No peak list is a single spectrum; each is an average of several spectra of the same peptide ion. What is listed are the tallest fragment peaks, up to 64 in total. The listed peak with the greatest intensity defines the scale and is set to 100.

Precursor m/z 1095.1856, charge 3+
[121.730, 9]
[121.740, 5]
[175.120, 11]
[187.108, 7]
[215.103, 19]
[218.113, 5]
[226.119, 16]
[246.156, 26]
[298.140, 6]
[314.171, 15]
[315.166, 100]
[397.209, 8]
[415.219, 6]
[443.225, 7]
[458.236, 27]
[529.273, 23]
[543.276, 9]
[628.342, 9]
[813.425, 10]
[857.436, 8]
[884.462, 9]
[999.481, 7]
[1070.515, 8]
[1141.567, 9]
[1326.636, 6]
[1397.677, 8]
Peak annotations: y1 +R 175.120, y2 +A 246.156, y4 +PD 458.236, y5 +A 529.273, y6 +V 628.342, y8 +GQ 813.425, y9 +A 884.462, y10 +D 999.481, y11 +A 1070.515, y12 +A 1141.567, y14 +NA 1326.636, y15 +A 1397.677
Possible identities: {"LSLASGAALAADSGAQSN[+0.9840]N[+0.9840]GQANAAADAGQVAPDAR": "strong"}
Molecular formula: C132H215N43O55 | Matched intensity: 41% | Residues whose order the peaks leave open: L1-Q21, N23-A24, G29-Q30, P33-D34

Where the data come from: Source organism: Escherichia coli. The data were collected using HCD fragmentation.